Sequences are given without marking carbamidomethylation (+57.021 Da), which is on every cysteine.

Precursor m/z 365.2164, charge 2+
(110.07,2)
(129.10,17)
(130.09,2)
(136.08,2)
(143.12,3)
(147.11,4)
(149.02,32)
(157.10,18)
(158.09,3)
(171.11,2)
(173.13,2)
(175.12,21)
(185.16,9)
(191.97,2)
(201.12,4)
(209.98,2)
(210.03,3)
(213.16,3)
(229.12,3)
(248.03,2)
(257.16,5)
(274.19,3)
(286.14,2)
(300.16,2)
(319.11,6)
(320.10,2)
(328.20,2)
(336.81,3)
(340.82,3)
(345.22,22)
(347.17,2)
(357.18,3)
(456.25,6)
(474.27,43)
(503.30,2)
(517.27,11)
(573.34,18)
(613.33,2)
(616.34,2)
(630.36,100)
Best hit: VGIDAVR
Certainty: 90%
Modified residues: none | Formula: C31H56N10O10 | Calculated monoisotopic mass: 728.4181 Da | Error: +0.2 ppm | Bonds covered: 5 of 6 | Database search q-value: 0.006 | Neutral mass: 728.418 Da
Peak assignments: 175.12 is y1, 274.19 is y2, 345.22 is y3, 573.34 is y5, 630.36 is y6, 157.10 is b2, 456.25 is b5, 158.09 is y1-NH3, 257.16 is y2-NH3, 328.20 is y3-NH3, 613.33 is y6-NH3, 129.10 is a2, 143.12 is internal GI-CO, 171.11 is internal GI, 201.12 is internal ID-CO, 229.12 is internal ID, 286.14 is internal GID, 300.16 is internal IDA, 357.18 is internal GIDA

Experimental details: Digestion: trypsin. Instrument: Orbitrap Fusion. These are deconvoluted peaks, so an ion of higher charge, the precursor included, can appear at its 1+ m/z.